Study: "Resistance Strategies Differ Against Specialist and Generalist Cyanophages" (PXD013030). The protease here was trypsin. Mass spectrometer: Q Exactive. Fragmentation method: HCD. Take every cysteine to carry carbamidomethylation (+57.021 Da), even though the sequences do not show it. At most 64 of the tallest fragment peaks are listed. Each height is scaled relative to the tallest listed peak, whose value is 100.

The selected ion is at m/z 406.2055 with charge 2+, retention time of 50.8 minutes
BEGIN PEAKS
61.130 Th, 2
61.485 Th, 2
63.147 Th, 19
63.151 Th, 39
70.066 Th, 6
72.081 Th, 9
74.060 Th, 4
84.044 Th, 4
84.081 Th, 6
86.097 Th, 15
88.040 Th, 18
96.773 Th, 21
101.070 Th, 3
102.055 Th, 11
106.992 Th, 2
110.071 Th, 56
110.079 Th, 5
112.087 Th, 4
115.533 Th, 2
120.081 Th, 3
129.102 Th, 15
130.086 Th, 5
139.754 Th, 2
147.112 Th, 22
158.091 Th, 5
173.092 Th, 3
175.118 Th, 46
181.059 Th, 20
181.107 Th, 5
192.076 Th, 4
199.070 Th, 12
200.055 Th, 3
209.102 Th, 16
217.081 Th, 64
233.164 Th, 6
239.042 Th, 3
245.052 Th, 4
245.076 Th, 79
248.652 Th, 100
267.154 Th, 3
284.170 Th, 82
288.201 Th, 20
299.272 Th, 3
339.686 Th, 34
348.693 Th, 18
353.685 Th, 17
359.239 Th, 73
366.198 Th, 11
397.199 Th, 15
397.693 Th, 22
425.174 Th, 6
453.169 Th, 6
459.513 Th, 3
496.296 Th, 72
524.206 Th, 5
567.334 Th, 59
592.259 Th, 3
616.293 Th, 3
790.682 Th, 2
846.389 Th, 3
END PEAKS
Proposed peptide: DEAHALR (confident, 99%)
Modified residues: none
Theoretical neutral mass: 810.3984 Da
Cleavages seen: 6 of 6
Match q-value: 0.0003
Order not fixed by the main ion series: none
Matched peaks: 84.044 = E-H2O immonium | 86.097 = L/I immonium | 88.040 = a1 | 102.055 = E immonium | 110.071 = H immonium | 112.087 = R-NH3 immonium | 158.091 = y1-NH3 | 175.118 = y1 | 181.107 = internal AH-CO | 209.102 = internal AH | 217.081 = a2 | 245.076 = b2 | 248.652 = y4++ | 284.170 = y5++ | 288.201 = y2 | 339.686 = y6-H2O++ | 348.693 = y6++ | 359.239 = y3 | 397.199 = prec-H2O++ | 397.693 = prec-NH3++ | 425.174 = a4 | 453.169 = b4 | 496.296 = y4 | 524.206 = b5 | 567.334 = y5